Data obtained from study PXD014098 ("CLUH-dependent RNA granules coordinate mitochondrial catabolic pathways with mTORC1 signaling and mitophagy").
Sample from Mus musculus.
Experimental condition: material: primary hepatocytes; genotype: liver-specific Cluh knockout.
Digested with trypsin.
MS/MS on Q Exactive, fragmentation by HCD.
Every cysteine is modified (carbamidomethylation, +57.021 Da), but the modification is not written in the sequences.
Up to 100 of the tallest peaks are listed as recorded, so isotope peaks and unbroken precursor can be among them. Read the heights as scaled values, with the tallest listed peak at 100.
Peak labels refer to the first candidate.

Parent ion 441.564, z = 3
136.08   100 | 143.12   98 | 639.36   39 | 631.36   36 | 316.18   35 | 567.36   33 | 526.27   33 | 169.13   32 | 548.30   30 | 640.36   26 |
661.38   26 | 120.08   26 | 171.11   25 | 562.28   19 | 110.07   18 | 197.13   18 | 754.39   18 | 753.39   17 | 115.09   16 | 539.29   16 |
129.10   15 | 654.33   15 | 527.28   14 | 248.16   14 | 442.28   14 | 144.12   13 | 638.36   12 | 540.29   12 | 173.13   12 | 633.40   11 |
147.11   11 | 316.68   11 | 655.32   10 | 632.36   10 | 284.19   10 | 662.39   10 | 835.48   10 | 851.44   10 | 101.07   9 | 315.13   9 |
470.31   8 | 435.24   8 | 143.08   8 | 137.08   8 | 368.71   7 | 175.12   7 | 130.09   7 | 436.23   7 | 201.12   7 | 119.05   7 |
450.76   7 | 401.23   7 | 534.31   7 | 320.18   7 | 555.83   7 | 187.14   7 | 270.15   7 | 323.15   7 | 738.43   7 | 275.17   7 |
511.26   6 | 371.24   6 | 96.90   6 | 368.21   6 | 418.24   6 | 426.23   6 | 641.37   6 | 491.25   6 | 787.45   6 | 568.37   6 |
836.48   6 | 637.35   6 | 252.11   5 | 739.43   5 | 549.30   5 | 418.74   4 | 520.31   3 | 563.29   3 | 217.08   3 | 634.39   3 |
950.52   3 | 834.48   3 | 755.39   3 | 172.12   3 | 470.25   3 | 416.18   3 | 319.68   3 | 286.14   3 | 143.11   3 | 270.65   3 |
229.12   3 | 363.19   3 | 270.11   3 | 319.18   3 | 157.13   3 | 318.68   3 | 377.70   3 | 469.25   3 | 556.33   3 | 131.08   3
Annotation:
- 175.12: y1
- 435.24: y3
- 534.31: y4
- 631.36: y5
- 316.18: y5(2+)
- 426.23: y7(2+)
- 143.08: b2
- 371.24: y3-CH4SO
- 470.31: y4-CH4SO
- 567.36: y5-CH4SO
- 284.19: y5-CH4SO(2+)
- 787.45: y7-CH4SO
- 511.26: b6-H2O
- 115.09: a2
- 136.08: immonium Y
- 137.08: immonium Y isotope
- 316.68: y5(2+) isotope
- 568.37: y5-CH4SO isotope
- 632.36: y5 isotope
Call: AADTIGYPVM(ox)IR
Posterior probability: 0.99
Modifications: oxidation on M10 | Elemental formula: C58H95N15O18S | Calculated monoisotopic mass: 1321.6700 Da | Intensity explained: 27% | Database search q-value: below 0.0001 | Protein match: Carbamoyl-phosphate synthase [ammonia], mitochondrial (Cps1, Q8C196) | Residues: 576-587 | Protein's organism: Mus musculus | Neutral mass: 1321.670 Da | Stretches of unproven order: D3-I5, G6-Y7, M10-I11